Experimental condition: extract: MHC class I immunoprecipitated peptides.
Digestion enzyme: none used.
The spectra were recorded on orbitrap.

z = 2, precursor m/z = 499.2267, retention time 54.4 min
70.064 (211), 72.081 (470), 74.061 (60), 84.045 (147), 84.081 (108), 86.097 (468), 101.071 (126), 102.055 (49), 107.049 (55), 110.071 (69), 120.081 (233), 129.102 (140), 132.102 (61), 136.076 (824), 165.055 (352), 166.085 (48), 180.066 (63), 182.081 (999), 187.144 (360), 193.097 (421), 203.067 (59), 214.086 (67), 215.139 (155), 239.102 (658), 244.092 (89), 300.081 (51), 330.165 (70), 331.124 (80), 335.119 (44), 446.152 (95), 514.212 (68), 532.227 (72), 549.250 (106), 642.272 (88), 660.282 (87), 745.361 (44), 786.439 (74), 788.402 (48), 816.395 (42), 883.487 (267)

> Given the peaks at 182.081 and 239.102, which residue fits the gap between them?
Peak-to-peak difference 57.021; matches glycine (G), residue mass 57.021.

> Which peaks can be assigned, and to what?
y1 +Y	182.08
y2 +G	239.10
b2 +TL	215.14
b3 +D	330.17
b5 +SD	532.23
b6 +Q	660.28
b5-H2O	514.21
b6-H2O	642.27
a1	74.06
a2	187.14
int(DS)	203.07
int(DQ)	244.09
int(SDQ)	331.12
int(DSDQ)	446.15
immonium V	72.08
immonium Q-NH3	84.05
immonium L/I	86.10
immonium Q	101.07
immonium Y	136.08

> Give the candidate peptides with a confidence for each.
TLDSDQVGY
Conf.: 99%